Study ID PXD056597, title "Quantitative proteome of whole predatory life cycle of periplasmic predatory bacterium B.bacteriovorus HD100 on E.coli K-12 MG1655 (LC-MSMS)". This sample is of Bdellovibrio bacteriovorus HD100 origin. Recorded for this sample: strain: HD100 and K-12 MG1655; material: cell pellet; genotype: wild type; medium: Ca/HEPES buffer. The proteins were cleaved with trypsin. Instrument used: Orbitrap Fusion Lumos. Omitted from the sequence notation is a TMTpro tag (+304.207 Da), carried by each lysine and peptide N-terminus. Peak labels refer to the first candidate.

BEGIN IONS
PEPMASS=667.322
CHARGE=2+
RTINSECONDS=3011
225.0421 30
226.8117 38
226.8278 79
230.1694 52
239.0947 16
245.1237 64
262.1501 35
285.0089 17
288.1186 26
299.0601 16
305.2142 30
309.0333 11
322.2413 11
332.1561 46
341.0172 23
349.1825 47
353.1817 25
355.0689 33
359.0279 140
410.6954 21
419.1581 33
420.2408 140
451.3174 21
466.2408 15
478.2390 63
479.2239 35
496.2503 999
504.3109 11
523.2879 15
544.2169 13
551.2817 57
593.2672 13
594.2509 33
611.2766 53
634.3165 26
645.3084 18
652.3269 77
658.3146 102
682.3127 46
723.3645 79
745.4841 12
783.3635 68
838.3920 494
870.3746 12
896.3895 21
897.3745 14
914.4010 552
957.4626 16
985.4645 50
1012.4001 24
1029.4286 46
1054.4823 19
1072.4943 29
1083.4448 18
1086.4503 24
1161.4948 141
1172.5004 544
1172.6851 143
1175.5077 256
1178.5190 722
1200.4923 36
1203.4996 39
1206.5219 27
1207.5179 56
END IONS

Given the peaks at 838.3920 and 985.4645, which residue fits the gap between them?
They sit 147.0725 apart, and that matches phenylalanine (F) (residue mass 147.0684).

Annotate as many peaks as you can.
  262.1501 y2 +SR
  349.1825 y3 +S
  496.2503 y4 +F
  611.2766 y5 +D
  682.3127 y6 +A
  783.3635 y7 +T
  914.4010 y8 +M
  420.2408 b1 +D
  551.2817 b2 +M
  652.3269 b3 +T
  723.3645 b4 +A
  838.3920 b5 +D
  985.4645 b6 +F
  1072.4943 b7 +S
  245.1237 y2-NH3
  332.1561 y3-NH3
  478.2390 y4-H2O
  479.2239 y4-NH3
  593.2672 y5-H2O
  594.2509 y5-NH3
  896.3895 y8-H2O
  897.3745 y8-NH3
  634.3165 b3-H2O
  1054.4823 b7-H2O
  523.2879 a2
  957.4626 a6
  658.3146 p-H2O++
  288.1186 int TAD
  419.1581 int MTAD
  305.2142 cleaved tag

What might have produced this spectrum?
1) DMTADFSSR: near certain, 99%

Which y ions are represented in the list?
y2, y3, y4, y5, y6, y7 and y8.

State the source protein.
Flagellar P-ring protein (flgI, Q6MQD7), residues 168 to 176.

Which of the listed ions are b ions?
b1, b2, b3, b4, b5, b6 and b7.

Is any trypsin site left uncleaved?
Missed cleavages: none.